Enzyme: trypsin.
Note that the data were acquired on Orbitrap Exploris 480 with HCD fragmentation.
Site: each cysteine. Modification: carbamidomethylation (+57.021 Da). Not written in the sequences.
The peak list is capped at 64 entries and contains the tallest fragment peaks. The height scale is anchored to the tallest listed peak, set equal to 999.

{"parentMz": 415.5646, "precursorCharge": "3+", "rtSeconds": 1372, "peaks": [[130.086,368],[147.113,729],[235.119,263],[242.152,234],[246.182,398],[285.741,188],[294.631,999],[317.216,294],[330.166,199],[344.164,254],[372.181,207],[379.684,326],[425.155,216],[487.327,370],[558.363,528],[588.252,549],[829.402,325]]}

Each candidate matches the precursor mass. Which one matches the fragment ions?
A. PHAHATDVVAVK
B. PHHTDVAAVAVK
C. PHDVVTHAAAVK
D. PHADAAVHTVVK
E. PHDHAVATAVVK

Candidate B. How many b and y ions does each candidate match? 5 for A, 12 for B, 4 for C, 3 for D and 4 for E.

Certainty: 99%
Fragment matches: 294.631 = b5^2, 147.113 = y1, 588.252 = b5, 558.363 = y6, 246.182 = y2, 487.327 = y5, 130.086 = y1-NH3, 379.684 = b7^2, 829.402 = b8, 317.216 = y3, 235.119 = b2, 344.164 = b6^2, 242.152 = int(VAA), 372.181 = b3